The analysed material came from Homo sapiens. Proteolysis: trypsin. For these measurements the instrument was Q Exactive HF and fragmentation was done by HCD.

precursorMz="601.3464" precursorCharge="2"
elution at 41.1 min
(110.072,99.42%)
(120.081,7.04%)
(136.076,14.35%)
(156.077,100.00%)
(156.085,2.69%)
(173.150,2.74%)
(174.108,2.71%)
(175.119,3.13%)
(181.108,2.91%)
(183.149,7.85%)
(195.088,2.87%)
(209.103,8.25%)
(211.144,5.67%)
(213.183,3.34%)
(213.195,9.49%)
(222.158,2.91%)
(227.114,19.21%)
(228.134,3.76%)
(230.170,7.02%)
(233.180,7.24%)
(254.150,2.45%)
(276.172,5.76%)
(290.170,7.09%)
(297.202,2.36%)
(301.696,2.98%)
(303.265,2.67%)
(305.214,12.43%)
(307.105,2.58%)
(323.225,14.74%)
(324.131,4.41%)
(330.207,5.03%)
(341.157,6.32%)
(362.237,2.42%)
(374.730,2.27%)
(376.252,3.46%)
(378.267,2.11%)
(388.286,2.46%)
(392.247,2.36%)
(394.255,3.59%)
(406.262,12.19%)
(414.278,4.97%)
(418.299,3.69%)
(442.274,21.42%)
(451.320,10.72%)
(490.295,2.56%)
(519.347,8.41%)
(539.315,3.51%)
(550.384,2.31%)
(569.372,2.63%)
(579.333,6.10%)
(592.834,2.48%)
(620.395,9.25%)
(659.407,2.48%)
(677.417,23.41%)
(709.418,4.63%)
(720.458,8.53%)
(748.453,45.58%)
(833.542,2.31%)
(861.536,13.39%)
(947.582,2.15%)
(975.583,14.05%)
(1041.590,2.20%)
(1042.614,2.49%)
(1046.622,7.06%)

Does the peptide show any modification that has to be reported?
Yes. The peptide carries the following: a TMTpro tag on the N-terminus.

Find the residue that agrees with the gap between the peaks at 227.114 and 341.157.
Gap: 114.043 | Match: asparagine (N) | Residue mass: 114.043

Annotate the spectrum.
156.077 -> y(1); 227.114 -> y(2); 341.157 -> y(3); 406.262 -> b(1); 519.347 -> b(2); 620.395 -> b(3); 677.417 -> b(4); 748.453 -> b(5); 861.536 -> b(6); 975.583 -> b(7); 1046.622 -> b(8); 209.103 -> y(2)-H2O; 324.131 -> y(3)-NH3; 659.407 -> b(4)-H2O; 378.267 -> a(1); 720.458 -> a(5); 833.542 -> a(6); 947.582 -> a(7); 592.834 -> p-NH3(2+); 228.134 -> internal-LN; 110.072 -> immonium H; 305.214 -> intact tag

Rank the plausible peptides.
[TMTpro]-TLTGALNAH, 99%

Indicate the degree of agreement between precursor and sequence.
The m/z should be 601.3466 in theory, so the error is -0.4 ppm.

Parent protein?
WD repeat-containing protein 11 (WDR11, Q9BZH6), residues 14 to 22.

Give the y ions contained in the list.
y1, y2 and y3.

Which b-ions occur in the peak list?
b1, b2, b3, b4, b5, b6, b7 and b8.